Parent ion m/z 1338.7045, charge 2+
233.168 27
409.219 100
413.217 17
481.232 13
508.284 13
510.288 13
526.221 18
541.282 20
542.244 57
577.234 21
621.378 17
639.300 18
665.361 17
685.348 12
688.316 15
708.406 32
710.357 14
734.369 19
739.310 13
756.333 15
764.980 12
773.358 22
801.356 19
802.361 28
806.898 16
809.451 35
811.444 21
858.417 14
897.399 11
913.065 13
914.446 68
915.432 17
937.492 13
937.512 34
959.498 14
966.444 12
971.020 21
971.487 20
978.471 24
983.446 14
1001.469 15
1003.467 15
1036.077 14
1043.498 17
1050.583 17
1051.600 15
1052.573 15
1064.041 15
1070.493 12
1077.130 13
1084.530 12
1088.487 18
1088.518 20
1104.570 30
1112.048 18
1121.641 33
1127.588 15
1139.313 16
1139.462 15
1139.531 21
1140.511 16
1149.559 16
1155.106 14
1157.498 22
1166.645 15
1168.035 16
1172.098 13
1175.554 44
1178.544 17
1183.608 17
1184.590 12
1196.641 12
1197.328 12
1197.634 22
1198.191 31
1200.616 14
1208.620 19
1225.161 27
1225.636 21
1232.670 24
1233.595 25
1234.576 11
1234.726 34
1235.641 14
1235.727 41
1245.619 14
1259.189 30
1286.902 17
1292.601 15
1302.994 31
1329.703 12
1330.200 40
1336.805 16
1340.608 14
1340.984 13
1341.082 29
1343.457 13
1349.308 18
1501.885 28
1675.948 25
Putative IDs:
  [Carbamidomethyl]-GLGQEC[Carbamidomethyl]VLSSSPAVLALQTSLVFSR	moderate, 75%
Explained peaks:
409.219 y3
508.284 y4
621.378 y5
708.406 y6
809.451 y7
937.512 y8
1050.583 y9
1121.641 y10
1234.726 y11
1501.885 y14
1675.948 y16
1196.641 y22²⁺
1225.161 y23²⁺
413.217 b4
801.356 b7
914.446 b8
1001.469 b9
1088.518 b10
1175.554 b11
897.399 b8-NH3
983.446 b9-H2O
1070.493 b10-H2O
1329.703 precursor-H2O²⁺
1330.200 precursor-NH3²⁺
1235.727 y11 M+1

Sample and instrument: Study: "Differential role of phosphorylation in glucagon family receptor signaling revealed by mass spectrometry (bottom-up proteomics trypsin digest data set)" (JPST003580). Source organism: Homo sapiens. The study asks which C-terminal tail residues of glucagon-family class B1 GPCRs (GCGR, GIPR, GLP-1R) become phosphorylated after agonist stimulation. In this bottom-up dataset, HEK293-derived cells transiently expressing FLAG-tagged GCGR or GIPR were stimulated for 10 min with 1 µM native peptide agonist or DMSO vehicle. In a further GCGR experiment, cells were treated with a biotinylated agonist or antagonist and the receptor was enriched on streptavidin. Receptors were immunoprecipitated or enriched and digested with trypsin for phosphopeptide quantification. Sample conditions: strain: FreeStyle 293-F; material: cells; treatment: biotinylated GCGR agonist; dose: 1 µM; time: 10 min. The enzyme used for digestion was trypsin.